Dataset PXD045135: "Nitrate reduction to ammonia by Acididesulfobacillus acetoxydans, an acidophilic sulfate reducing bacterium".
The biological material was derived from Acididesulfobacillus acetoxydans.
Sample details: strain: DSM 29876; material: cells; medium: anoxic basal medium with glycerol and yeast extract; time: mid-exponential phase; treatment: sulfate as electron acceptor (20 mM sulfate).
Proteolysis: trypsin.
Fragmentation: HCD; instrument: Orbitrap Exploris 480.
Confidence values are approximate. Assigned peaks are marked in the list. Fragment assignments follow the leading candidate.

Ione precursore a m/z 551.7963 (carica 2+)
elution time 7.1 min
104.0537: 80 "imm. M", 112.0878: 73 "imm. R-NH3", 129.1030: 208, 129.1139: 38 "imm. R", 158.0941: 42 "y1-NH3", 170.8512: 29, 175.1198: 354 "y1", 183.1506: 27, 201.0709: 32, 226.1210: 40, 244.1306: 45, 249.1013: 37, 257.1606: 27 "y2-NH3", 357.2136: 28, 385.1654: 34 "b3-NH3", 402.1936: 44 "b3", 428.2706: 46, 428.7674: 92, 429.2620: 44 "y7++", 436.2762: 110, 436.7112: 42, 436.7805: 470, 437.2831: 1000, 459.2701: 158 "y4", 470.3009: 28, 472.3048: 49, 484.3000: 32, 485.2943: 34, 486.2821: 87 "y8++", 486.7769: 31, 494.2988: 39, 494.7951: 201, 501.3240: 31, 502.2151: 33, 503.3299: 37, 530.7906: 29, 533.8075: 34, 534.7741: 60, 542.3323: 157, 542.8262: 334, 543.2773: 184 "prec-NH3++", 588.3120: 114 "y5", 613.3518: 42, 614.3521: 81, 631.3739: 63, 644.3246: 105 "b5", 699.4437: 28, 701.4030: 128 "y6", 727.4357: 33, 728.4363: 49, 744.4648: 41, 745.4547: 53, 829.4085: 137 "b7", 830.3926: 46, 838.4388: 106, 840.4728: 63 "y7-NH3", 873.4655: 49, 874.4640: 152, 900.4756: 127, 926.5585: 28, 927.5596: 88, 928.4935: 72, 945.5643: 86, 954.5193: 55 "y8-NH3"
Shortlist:
1) MNRIEGQVR [almost certain]
Mods: none
Theoretical neutral mass: 1101.5713 Da
Explained intensity: 28%
Organism: Acididesulfobacillus acetoxydans
Neutral mass: 1101.578 Da